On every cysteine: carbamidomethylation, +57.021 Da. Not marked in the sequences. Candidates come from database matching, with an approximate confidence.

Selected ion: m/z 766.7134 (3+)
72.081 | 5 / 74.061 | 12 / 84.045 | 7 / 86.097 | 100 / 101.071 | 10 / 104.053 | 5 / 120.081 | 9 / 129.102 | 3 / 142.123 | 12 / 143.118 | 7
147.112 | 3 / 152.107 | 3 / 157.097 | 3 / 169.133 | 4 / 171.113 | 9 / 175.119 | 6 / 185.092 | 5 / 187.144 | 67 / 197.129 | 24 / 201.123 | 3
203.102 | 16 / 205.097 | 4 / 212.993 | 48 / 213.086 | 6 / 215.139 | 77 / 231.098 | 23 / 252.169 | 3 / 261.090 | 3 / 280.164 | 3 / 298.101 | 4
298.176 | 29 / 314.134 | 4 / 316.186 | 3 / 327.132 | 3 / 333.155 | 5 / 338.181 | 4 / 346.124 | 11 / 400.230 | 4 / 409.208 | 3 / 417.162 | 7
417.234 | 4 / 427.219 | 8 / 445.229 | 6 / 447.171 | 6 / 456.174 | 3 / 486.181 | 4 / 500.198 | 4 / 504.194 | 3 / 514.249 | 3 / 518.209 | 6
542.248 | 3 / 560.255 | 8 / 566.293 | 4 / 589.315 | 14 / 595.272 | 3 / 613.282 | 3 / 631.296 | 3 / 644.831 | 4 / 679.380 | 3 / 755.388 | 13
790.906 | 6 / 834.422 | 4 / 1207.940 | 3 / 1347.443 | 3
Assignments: 175.12 y1 +R; 338.18 y2 +Y; 566.29 y4 +EV; 679.38 y5 +I; 589.32 y10 2+; 755.39 y13 2+ +GFQ; 790.91 y14 2+ +A; 834.42 y15 2+ +S; 215.14 b2 +IT; 316.19 b3 +T; 445.23 b4 +E; 560.26 b5 +D; 631.30 b6 +A; 644.83 y11-NH3 2+; 197.13 b2-H2O; 298.18 b3-H2O; 427.22 b4-H2O; 542.25 b5-H2O; 613.28 b6-H2O; 187.14 a2; 417.23 a4; 185.09 int(PD-CO); 203.10 int(TT); 205.10 int(GF); 213.09 int(PD); 231.10 int(TE); 314.13 int(PDT); 333.16 int(GFQ); 346.12 int(TED); 417.16 int(TEDA); 447.17 int(TTED); 72.08 imm(V); 74.06 imm(T); 84.05 imm(E-H2O); 86.10 imm(L/I); 101.07 imm(Q); 120.08 imm(F)
Proposed peptide: ITTEDASAGFQPDTGKIEVYR
Estimated confidence: 0.99
Precursor error: +0.4 ppm
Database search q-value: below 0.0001
Source protein: Pyruvate carboxylase (CNAG_05907, J9VP17)
Taxon: Cryptococcus neoformans
Order not shown by the fragments: I1-T2, G9-Q11, P12-K16, E18-V19

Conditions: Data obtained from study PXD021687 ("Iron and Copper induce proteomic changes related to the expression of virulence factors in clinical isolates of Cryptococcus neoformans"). This sample is of Cryptococcus neoformans VNI origin. The study asks how combined iron and copper exposure changes the cytoplasmic proteome of two clinical isolates of Cryptococcus neoformans var. grubii VNI with high and low pathogenicity. Each isolate was grown in minimal medium with or without 50 µM iron plus 500 µM copper, in four biological replicates, and the conditions were compared by label-free quantitative proteomics. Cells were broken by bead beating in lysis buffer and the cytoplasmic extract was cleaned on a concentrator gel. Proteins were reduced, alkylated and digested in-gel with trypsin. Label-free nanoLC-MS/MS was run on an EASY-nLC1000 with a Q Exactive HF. Protease used: trypsin. The mass spectrometer was Q Exactive HF.